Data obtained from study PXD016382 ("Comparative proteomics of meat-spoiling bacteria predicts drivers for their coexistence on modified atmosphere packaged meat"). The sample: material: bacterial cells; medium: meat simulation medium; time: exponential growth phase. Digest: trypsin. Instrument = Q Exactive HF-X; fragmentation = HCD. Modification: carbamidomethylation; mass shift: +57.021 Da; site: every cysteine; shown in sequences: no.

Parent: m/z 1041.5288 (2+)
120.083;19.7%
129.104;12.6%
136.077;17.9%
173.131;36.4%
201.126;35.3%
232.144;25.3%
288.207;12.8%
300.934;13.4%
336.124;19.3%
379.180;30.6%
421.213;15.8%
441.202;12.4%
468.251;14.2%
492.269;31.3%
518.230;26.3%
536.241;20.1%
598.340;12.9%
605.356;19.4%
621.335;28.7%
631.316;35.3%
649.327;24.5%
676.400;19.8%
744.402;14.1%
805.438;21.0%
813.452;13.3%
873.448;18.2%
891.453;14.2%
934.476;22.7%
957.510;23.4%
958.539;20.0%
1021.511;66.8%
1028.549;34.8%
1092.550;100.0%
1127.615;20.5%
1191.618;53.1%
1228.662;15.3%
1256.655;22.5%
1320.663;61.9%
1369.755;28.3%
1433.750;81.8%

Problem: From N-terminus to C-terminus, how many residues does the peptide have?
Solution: Peptide length = 19 residues.

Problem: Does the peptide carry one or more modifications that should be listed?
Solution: Reportable modification: yes; oxidation on M17.

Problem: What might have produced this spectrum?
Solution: TVYDGILEVASEEALLM(ox)GR
Reliability: 0.90
Runners-up: none

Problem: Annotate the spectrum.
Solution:
- 232.144: y2
- 379.180: y3
- 492.269: y4
- 605.356: y5
- 805.438: y7
- 934.476: y8
- 1021.511: y9
- 1092.550: y10
- 1191.618: y11
- 1320.663: y12
- 1433.750: y13
- 201.126: b2
- 536.241: b5
- 649.327: b6
- 891.453: b8
- 957.510: y9-CH4SO
- 1028.549: y10-CH4SO
- 1127.615: y11-CH4SO
- 1369.755: y13-CH4SO
- 518.230: b5-H2O
- 631.316: b6-H2O
- 744.402: b7-H2O
- 873.448: b8-H2O
- 173.131: a2
- 621.335: a6
- 336.124: int YDG
- 136.077: imm(Y)

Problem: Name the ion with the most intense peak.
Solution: The ion observed at m/z 1092.550 is y10. It represents the last 10 residues (ASEEALLMGR), charge 1+.

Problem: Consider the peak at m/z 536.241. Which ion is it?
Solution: The annotation at m/z 536.241 is b5, which stands for the first 5 residues (TVYDG), charge 1+.

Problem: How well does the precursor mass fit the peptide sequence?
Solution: Error in ppm: +3.8 (calculated m/z 1041.5248).